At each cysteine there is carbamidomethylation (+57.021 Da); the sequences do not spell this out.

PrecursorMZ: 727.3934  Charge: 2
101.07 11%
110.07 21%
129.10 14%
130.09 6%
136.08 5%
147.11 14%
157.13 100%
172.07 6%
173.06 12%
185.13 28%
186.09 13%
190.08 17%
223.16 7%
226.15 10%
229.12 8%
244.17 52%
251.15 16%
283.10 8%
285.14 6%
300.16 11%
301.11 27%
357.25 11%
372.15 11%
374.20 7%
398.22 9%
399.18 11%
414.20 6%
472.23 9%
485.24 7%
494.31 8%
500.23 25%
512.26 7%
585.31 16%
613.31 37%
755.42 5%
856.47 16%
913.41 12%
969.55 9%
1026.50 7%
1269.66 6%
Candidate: AIDGQITNFHLPK 99%
Calculated mass: 1452.7725 Da; Share of listed intensity explained: 78%; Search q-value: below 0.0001; Species: Staphylococcus aureus; Observed mass: 1452.772 Da; Order taken from the database: A1-I2, G4-Q5, N8-F9
Peak labels:
ion	m/z
y(1)	147.11
y(2)	244.17
y(3)	357.25
y(4)	494.31
y(6)	755.42
y(7)	856.47
y(8)	969.55
y(11)	1269.66
b(2)	185.13
b(3)	300.16
b(5)	485.24
y(1)-H2O	129.10
y(1)-NH3	130.09
y(2)-H2O	226.15
a(2)	157.13
int(DG)	173.06
int(GQ)	186.09
int(HL-CO)	223.16
int(ID)	229.12
int(HL)	251.15
int(FH)	285.14
int(DGQ)	301.11
int(FHL)	398.22
int(NFH)	399.18
int(IDGQ)	414.20
int(TNFH)	500.23
int(NFHL)	512.26
immonium Q	101.07
immonium H	110.07

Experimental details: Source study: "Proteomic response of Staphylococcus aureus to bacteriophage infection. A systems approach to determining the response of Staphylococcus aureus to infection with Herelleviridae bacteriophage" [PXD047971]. The biological source of the sample is Staphylococcus aureus. Sample conditions: strain: SA191REV (sequence type 239); material: cells; medium: LB. The peptides come from proteins digested with trypsin. The instrument was Q Exactive HF.